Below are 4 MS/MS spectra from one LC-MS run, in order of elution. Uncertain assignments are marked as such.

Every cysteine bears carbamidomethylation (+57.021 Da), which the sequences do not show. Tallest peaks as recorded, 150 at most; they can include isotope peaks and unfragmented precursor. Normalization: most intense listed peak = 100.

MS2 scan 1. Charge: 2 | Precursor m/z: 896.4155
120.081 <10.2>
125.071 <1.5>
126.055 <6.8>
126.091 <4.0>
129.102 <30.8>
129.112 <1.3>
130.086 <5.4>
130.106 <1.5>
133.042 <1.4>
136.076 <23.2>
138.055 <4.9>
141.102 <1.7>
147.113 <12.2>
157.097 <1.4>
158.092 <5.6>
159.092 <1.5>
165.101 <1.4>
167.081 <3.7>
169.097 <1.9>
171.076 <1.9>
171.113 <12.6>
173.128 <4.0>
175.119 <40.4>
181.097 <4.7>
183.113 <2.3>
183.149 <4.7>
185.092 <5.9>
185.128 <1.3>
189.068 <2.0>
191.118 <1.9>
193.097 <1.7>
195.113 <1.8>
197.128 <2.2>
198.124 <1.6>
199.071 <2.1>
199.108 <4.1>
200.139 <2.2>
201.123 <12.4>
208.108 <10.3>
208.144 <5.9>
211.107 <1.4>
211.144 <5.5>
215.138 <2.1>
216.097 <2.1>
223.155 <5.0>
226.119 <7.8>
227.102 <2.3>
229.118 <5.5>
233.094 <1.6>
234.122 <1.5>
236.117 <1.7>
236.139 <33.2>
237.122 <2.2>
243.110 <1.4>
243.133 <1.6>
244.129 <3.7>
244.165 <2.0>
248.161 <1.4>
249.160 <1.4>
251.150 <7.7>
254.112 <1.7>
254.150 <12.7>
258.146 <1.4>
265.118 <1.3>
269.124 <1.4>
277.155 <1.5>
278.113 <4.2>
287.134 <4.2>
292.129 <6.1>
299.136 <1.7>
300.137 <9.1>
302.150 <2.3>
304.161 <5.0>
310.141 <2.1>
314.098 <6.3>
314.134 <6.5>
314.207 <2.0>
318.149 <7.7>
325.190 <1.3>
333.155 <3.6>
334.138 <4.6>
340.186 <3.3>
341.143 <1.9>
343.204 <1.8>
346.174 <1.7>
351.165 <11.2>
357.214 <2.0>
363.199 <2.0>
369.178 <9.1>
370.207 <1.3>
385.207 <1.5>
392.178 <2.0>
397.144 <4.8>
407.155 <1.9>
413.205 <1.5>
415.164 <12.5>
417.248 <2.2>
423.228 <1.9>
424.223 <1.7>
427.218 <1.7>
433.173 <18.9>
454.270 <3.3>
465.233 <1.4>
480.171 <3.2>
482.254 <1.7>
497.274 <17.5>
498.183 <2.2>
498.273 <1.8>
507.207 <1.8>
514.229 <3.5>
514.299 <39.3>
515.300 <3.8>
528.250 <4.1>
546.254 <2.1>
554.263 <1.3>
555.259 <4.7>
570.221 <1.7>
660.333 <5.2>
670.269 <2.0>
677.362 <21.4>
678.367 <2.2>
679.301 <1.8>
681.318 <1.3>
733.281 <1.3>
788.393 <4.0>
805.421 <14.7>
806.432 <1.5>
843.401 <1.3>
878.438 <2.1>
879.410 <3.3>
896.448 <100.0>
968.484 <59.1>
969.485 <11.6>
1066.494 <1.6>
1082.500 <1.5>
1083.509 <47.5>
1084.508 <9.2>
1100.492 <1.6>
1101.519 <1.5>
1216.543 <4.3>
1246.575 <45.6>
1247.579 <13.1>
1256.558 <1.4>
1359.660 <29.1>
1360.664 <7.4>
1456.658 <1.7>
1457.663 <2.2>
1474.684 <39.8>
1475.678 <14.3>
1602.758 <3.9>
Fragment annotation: 129.112 imm. R | 136.076 imm. Y | 158.092 y1-NH3+ | 175.119 y1+ | 183.149 PI-CO internal | 201.123 DL-CO internal | 211.144 PI internal | 215.138 IE-CO internal | 229.118 DL internal | 243.133 IE internal | 244.129 KD internal | 249.160 LY-CO internal | 254.150 b2-CH4SO+ | 277.155 LY internal | 287.134 y2-NH3+ | 292.129 YQ internal | 300.137 b2-H2O+ | 304.161 y2+ | 318.149 b2+ | 340.186 PIE internal | 357.214 KDL internal | 369.178 b3-CH4SO+ | 407.155 DYQ internal | 415.164 b3-H2O+ | 417.248 y3+ | 433.173 b3+ | 497.274 y4-NH3+ | 498.273 y4-NH3+ M+1 | 507.207 DLYD internal | 514.299 y4+ | 515.300 y4+ M+1 | 528.250 b4-H2O+ | 546.254 b4+ | 570.221 YDYQ internal | 660.333 y5-NH3+ | 677.362 y5+ | 678.367 y5+ M+1 | 788.393 y6-NH3+ | 805.421 y6+ | 806.432 y6+ M+1 | 968.484 y7+ | 969.485 y7+ M+1 | 1066.494 y8-NH3+ | 1083.509 y8+ | 1084.508 y8+ M+1 | 1246.575 y9+ | 1247.579 y9+ M+1 | 1359.660 y10+ | 1360.664 y10+ M+1 | 1457.663 y11-NH3+ | 1474.684 y11+ | 1475.678 y11+ M+1
Sequence: (+42.01)-M(+15.99)KDLYDYQYPIER
Confidence: 0.70
Not ruled out: M(+15.99)K(+42.01)DLYDYQYPIER (0.20)

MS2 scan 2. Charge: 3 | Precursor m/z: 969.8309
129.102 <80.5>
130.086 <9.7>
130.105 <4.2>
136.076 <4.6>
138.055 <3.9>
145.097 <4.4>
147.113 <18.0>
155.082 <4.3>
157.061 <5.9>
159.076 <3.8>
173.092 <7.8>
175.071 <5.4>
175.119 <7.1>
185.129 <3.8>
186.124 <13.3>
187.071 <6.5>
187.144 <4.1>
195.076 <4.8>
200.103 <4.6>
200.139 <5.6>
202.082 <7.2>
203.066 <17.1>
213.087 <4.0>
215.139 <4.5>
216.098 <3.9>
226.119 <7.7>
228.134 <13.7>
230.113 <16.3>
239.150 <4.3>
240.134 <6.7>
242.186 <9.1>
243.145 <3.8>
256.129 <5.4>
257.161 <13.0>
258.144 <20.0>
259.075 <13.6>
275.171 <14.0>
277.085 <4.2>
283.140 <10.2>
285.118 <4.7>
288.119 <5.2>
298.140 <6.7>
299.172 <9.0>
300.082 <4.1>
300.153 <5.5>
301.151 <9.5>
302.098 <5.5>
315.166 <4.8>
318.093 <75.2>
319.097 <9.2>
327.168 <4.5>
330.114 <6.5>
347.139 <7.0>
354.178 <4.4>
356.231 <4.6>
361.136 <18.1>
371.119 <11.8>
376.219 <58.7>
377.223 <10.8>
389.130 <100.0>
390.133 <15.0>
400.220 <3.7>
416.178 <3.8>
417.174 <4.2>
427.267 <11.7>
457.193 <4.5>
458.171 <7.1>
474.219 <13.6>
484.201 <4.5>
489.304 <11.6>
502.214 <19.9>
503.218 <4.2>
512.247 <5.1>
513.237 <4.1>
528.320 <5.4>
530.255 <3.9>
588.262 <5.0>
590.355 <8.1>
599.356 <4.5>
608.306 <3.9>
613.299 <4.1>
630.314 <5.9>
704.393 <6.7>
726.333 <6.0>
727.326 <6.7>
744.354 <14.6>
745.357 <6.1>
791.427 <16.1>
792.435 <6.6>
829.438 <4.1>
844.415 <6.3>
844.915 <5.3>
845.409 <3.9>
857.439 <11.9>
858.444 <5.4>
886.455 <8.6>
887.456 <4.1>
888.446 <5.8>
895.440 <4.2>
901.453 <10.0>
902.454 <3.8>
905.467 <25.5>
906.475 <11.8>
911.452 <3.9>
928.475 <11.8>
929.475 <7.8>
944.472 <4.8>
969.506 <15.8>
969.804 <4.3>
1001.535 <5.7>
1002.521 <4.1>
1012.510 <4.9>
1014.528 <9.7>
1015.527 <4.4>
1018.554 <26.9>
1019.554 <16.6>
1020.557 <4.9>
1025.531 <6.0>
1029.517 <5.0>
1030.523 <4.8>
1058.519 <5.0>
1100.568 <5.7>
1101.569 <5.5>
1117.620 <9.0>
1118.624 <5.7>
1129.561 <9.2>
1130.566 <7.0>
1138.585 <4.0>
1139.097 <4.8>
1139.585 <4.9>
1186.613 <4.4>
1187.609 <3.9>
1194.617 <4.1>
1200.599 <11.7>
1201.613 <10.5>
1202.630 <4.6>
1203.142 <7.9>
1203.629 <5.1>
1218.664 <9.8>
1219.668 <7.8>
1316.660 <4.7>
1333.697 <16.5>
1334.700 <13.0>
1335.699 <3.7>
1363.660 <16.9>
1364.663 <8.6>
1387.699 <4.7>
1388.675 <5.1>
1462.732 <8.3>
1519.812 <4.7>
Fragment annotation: 129.102 y1-H2O+ | 130.086 y1-NH3+ | 130.105 y1-H2O+ M+1 | 145.097 AT-CO internal | 147.113 y1+ | 155.082 AT-H2O internal | 159.076 DA-CO internal | 173.092 AT internal | 175.071 a2+ | 185.129 AI internal | 186.124 GK internal | 187.071 DA internal | 187.144 TI-CO internal | 200.139 NL-CO internal | 202.082 NS internal | 203.066 b2+ | 215.139 TI internal | 216.098 NT internal | 228.134 NL internal | 230.113 TQ internal | 242.186 IK internal | 243.145 KN internal | 257.161 y2-H2O+ | 258.144 y2-NH3+ | 275.171 y2+ | 288.119 TAD internal | 299.172 NLA internal | 300.082 b3-H2O+ | 300.153 DAI internal | 301.151 DGK internal | 302.098 DDA internal | 315.166 LNS internal | 318.093 b3+ | 319.097 b3+ M+1 | 356.231 IKN internal | 361.136 a4+ | 371.119 b4-H2O+ | 376.219 y3+ | 377.223 y3+ M+1 | 389.130 b4+ | 390.133 b4+ M+1 | 400.220 NLAT internal | 416.178 DGKD internal | 417.174 NSNT internal | 427.267 AIKN internal | 474.219 a5+ | 484.201 b5-H2O+ | 489.304 y4+ | 502.214 b5+ | 503.218 b5+ M+1 | 590.355 y5+ | 630.314 b6+ | 704.393 y6+ | 727.326 b7-NH3+ | 744.354 b7+ | 745.357 b7+ M+1 | 791.427 y7+ | 792.435 y7+ M+1 | 829.438 a8+ | 844.415 b17++ | 844.915 b17++ M+1 | 857.439 b8+ | 858.444 b8+ M+1 | 888.446 y8-NH3+ | 905.467 y8+ | 906.475 y8+ M+1 | 911.452 b9-NH3+ | 928.475 b9+ | 929.475 b9+ M+1 | 944.472 b19++ | 1001.535 y9-NH3+ | 1018.554 y9+ | 1019.554 y9+ M+1 | 1020.557 y9+ M+2 | 1029.517 b10+ | 1030.523 b10+ M+1 | 1100.568 b11+ | 1101.569 b11+ M+1 | 1117.620 y10+ | 1118.624 y10+ M+1 | 1138.585 y22++ | 1139.097 y22++ M+1 | 1218.664 y11+ | 1219.668 y11+ M+1 | 1316.660 y12-NH3+ | 1333.697 y12+ | 1334.700 y12+ M+1 | 1335.699 y12+ M+2
Sequence: SDDAIKNLATATADGKDTVLNSNTITQK as its M+2 isotope
Confidence: 0.99
Not ruled out: none

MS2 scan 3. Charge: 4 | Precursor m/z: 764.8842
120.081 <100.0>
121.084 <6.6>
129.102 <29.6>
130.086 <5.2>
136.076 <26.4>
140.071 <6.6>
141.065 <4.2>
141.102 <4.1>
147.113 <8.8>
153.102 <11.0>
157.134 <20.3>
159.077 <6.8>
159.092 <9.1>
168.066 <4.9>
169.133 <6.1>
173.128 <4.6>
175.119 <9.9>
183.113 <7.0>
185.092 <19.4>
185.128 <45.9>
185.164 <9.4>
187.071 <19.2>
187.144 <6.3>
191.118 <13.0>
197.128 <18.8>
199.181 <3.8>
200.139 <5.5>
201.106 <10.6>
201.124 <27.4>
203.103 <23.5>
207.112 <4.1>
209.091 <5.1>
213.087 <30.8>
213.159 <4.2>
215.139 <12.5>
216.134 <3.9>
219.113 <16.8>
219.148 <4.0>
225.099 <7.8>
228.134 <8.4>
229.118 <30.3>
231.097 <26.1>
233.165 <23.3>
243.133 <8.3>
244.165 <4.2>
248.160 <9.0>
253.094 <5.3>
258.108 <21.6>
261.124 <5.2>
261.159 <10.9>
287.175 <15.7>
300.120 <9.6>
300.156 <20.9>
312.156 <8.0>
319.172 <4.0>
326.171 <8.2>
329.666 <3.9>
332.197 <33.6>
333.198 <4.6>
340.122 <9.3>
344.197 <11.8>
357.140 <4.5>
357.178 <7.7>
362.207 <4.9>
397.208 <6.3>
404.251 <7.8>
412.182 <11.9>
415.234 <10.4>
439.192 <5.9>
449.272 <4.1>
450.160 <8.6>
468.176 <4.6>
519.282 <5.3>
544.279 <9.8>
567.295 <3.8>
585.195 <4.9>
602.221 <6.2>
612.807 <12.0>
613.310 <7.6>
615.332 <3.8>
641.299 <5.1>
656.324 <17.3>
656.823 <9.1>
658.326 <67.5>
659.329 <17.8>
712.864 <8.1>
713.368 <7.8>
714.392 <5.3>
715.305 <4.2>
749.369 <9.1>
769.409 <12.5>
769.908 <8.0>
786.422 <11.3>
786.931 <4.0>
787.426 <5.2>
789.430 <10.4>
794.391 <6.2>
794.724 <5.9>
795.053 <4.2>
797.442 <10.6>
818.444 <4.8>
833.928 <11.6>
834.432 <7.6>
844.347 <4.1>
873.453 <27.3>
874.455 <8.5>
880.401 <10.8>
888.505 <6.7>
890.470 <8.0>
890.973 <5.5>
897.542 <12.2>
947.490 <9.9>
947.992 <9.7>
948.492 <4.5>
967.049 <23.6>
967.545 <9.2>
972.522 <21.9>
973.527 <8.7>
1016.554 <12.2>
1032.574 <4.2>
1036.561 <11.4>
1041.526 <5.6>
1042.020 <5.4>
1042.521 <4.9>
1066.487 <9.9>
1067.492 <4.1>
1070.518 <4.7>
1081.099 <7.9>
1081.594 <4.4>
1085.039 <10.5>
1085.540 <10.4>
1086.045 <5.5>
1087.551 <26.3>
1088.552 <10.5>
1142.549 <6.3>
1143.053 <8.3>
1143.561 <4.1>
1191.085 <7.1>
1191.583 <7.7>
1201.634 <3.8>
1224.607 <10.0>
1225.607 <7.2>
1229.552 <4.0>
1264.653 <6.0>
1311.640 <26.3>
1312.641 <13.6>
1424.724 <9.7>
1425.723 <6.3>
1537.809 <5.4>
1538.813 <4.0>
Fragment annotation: 120.081 imm. F | 121.084 imm. F M+1 | 157.134 a2+ | 173.128 IS-CO internal | 175.119 y1+ | 183.113 IS-H2O internal | 185.092 PD-CO internal | 185.128 b2+ | 187.144 LT-CO internal | 191.118 AF-CO internal | 197.128 LT-H2O internal | 200.139 NL-CO internal | 201.124 IS internal | 203.103 TE-CO internal | 213.087 PD internal | 215.139 LT internal | 216.134 SK internal | 219.113 AF internal | 225.099 SH internal | 228.134 NL internal | 231.097 TE internal | 233.165 FL-CO internal | 243.133 LE internal | 253.094 HD internal | 261.159 FL internal | 300.120 PDS internal | 319.172 y3+ | 329.666 y6++ | 332.197 b3+ | 333.198 b3+ M+1 | 340.122 SHD internal | 344.197 FLT-H2O internal | 357.140 PDSG internal | 357.178 NLE internal | 362.207 FLT internal | 439.192 SHDV internal | 544.279 y10++ | 602.221 PDSGMN internal | 612.807 y11++ | 613.310 y11++ M+1 | 641.299 y6-NH3+ | 656.324 y12++ | 656.823 y12++ M+1 | 658.326 y6+ | 659.329 y6+ M+1 | 712.864 y13++ | 713.368 y13++ M+1 | 769.409 y14++ | 769.908 y14++ M+1 | 786.422 y7+ | 787.426 y7+ M+1 | 794.391 y22+++ | 794.724 y22+++ M+1 | 795.053 y22+++ M+2 | 833.928 y15++ | 834.432 y15++ M+1 | 873.453 y8+ | 874.455 y8+ M+1 | 890.470 y16++ | 890.973 y16++ M+1 | 947.490 y17++ | 947.992 y17++ M+1 | 948.492 y17++ M+2 | 972.522 y9+ | 973.527 y9+ M+1 | 1041.526 y19++ | 1042.020 y19++ M+1 | 1042.521 y19++ M+2 | 1070.518 y10-NH3+ | 1085.039 y20++ | 1085.540 y20++ M+1 | 1086.045 y20++ M+2 | 1087.551 y10+ | 1088.552 y10+ M+1 | 1142.549 y21++ | 1143.053 y21++ M+1 | 1143.561 y21++ M+2 | 1191.085 y22++ | 1191.583 y22++ M+1 | 1224.607 y11+ | 1225.607 y11+ M+1 | 1311.640 y12+ | 1312.641 y12+ M+1 | 1424.724 y13+ | 1425.723 y13+ M+1 | 1537.809 y14+ | 1538.813 y14+ M+1
Sequence: IAFLTEPDSGMNLELISHDVSKPQNGSR as its M+1 isotope
Confidence: 0.99
Not ruled out: none

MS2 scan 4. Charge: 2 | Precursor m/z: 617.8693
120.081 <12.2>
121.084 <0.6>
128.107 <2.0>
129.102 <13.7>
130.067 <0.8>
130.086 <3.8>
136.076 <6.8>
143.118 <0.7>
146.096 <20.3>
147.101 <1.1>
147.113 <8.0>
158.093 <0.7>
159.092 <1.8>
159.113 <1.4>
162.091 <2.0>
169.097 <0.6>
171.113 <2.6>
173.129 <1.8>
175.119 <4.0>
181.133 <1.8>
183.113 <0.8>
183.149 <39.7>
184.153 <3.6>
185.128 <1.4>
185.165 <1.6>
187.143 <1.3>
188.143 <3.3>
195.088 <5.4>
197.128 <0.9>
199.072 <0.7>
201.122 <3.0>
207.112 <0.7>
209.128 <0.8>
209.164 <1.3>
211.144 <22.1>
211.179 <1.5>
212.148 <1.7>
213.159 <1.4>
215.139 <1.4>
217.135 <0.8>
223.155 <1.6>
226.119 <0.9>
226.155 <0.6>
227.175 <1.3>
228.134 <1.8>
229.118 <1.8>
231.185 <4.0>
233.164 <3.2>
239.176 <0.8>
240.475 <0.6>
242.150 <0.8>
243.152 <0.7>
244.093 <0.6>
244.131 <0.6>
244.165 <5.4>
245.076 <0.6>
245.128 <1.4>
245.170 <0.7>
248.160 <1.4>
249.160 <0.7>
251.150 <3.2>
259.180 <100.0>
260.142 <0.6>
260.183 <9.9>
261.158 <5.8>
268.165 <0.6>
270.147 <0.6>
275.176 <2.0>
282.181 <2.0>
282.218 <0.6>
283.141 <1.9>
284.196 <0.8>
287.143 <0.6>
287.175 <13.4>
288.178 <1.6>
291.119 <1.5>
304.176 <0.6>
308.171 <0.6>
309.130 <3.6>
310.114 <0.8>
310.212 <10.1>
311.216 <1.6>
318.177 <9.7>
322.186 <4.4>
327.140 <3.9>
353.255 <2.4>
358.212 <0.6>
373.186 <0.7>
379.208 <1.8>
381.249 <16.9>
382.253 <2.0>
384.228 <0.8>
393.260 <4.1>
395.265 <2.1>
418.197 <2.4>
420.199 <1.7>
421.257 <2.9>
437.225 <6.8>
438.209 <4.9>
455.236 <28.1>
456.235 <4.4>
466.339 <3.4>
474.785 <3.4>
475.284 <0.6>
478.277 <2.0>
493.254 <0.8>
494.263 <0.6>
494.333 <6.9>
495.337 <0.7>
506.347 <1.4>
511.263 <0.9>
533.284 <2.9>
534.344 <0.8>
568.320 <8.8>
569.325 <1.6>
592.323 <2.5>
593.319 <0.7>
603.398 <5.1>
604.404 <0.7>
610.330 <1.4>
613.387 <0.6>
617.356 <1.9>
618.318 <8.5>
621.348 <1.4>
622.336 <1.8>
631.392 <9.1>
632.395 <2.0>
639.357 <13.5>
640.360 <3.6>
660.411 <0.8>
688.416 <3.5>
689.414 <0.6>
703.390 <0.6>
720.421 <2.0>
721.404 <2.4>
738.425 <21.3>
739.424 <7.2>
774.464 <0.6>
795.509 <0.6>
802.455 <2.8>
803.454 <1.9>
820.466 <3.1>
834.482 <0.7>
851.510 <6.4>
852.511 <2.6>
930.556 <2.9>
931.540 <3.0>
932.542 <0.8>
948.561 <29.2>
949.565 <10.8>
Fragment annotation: 120.081 imm. F | 121.084 imm. F M+1 | 129.102 y1-H2O+ | 130.086 y1-NH3+ | 143.118 VA-CO internal | 146.096 a1+ | 147.101 a1+ M+1 | 147.113 y1+ | 171.113 VA internal | 183.149 LP-CO internal | 184.153 LP-CO internal M+1 | 185.128 AL internal | 185.165 IV-CO internal | 195.088 HG internal | 211.144 LP internal | 212.148 LP internal M+1 | 213.159 IV internal | 223.155 LH-CO internal | 244.131 y2-NH3+ | 251.150 LH internal | 259.180 a2+ | 260.183 a2+ M+1 | 261.158 y2+ | 284.196 IVA internal | 287.175 b2+ | 288.178 b2+ M+1 | 308.171 LHG internal | 309.130 HGN internal | 310.212 PIV internal | 311.216 PIV internal M+1 | 318.177 y3+ | 322.186 ALH internal | 379.208 ALHG internal | 381.249 PIVA internal | 382.253 PIVA internal M+1 | 384.228 b3+ | 421.257 VALH internal | 437.225 y4-H2O+ | 438.209 y4-NH3+ | 455.236 y4+ | 456.235 y4+ M+1 | 474.785 y9++ | 475.284 y9++ M+1 | 494.333 PIVAL internal | 495.337 PIVAL internal M+1 | 568.320 y5+ | 569.325 y5+ M+1 | 622.336 y6-NH3+ | 631.392 PIVALH internal | 632.395 PIVALH internal M+1 | 639.357 y6+ | 640.360 y6+ M+1 | 721.404 y7-NH3+ | 738.425 y7+ | 739.424 y7+ M+1 | 834.482 y8-NH3+ | 851.510 y8+ | 852.511 y8+ M+1 | 931.540 y9-NH3+ | 932.542 y9-NH3+ M+1 | 948.561 y9+ | 949.565 y9+ M+1
Sequence: (+26.02)-FLPIVALHGNK
Confidence: 0.85
Not ruled out: none
Precursor error: +0.5 ppm

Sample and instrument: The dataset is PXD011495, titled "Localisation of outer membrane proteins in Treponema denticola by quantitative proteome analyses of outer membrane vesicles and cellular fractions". Sample source (organism): Treponema denticola ATCC 35405. SDS-PAGE for 6 min, in-gel trypsin digestion, Orbitrap (Q Exactive) LC-MS/MS, label-free quantification with MaxQuant. Digestion protease: trypsin. MS used: Q Exactive.